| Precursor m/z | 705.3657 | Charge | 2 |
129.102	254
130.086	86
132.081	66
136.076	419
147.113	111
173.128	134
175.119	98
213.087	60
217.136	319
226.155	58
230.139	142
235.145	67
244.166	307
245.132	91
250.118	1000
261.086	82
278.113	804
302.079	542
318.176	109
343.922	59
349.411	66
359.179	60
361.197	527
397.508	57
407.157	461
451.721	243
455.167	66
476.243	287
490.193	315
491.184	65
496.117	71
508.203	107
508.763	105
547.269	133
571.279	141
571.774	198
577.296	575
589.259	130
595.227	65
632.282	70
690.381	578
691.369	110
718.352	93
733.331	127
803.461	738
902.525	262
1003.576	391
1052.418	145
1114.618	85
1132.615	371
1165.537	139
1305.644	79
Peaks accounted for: a2 at 250.118, b2 at 278.113, y8 at 803.461, y7 at 690.381, y6 at 577.296, b3 at 407.157, immonium Y at 136.076, y10 at 1003.576, y11 at 1132.615, b4-H2O at 490.193, y5 at 476.243, y9 at 902.525, y1-H2O at 129.102, b5-H2O at 589.259, y1 at 147.113, y3 at 318.176, b4 at 508.203, y1-NH3 at 130.086, y11-H2O at 1114.618, b2-NH3 at 261.086, b4-NH3 at 491.184
Possible identities:
#1 NYETVIITGTNGK - 80%
#2 NYETVLITGTNGK - 20%
I/L variants: identical fragment masses.
Measured neutral mass: 1408.717 Da

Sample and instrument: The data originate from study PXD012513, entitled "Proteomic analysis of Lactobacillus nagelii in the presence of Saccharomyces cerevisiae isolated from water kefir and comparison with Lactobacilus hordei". Sample conditions: organism: Liquorilactobacillus hordei; strain: TMW 1.1822; material: whole culture cells; treatment: none (single culture); time: 10 hour; medium: water kefir medium. Digestion enzyme: trypsin. MS2 spectra: HCD, acquired on Q Exactive HF.